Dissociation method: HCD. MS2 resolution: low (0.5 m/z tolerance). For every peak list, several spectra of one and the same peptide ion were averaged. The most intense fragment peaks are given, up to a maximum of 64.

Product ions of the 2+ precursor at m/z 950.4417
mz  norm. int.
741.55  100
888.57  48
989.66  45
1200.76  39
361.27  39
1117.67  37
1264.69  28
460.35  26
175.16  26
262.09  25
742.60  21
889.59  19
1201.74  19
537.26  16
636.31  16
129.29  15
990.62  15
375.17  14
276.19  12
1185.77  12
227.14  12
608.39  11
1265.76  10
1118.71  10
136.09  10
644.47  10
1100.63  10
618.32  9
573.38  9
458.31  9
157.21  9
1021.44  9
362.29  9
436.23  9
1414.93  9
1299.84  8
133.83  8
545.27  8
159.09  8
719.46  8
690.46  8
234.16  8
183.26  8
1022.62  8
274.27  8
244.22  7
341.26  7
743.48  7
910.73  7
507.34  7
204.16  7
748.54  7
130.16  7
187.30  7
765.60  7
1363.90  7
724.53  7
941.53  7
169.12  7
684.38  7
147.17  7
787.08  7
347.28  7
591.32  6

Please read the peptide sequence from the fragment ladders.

In neutral form, the 2+ precursor at m/z 950.4417 has a mass of 1898.869 Da.

In the y series, reading runs from the C-terminus and begins at water plus a proton (19.018):
y1 175.16: +156.14 = R
y2 274.27: +99.11 = V
y3 361.27: +87.00 = S
y4 460.35: +99.08 = V
y5 573.38: +113.03 = L/I
y6 644.47: +71.09 = A
y7 741.55: +97.08 = P
y8 888.57: +147.02 = F
y9 989.66: +101.09 = T
y10 1117.67: +128.01 = K/Q
y11 1264.69: +147.02 = tentatively F, or M(+15.99)
y12 1363.90: +99.21 = V
Last y ion to MH+: 535.98 = residues not identified by this step

The b ladder begins at 1.007 (a proton) and is read from the N-terminus:
b2 262.09: +261.08 = a gap that fits F + N, or M(+15.99) + N (order open)
b4 537.26: +275.17 = a gap that fits F + K/Q, or K/Q + M(+15.99) (order open)
b5 636.31: +99.05 = V

These singly charged ions give only part of the sequence: (261.08 Da)(275.17 Da)V(147.02 Da)(K/Q)TFPALVSVR. L is written for L/I.

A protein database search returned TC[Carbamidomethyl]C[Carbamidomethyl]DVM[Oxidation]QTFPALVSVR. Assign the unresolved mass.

261.08: TC[Carbamidomethyl], 261.078 by calculation
275.17: C[Carbamidomethyl]D, 275.058 by calculation
147.02: M[Oxidation], 147.035 by calculation
Peptide mass: 1898.869 Da (calculated).

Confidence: 99%
Ion assignments: y1-H2O = 157.21; y1 = 175.16; a2 = 234.16; b2-H2O = 244.22; b2 = 262.09; y2 = 274.27; y3 = 361.27; y3 13C = 362.29; y4 = 460.35; b4 = 537.26; y5 = 573.38; b5-H2O = 618.32; b5 = 636.31; y6 = 644.47; y7-NH3 = 724.53; y7 = 741.55; y7 13C = 742.60; y8 = 888.57; y8 13C = 889.59; parent-H2O 2+ = 941.53; y9 = 989.66; y9 13C = 990.62; y10-NH3 = 1100.63; y10 = 1117.67; y10 13C = 1118.71; y11 = 1264.69; y11 13C = 1265.76; y12 = 1363.90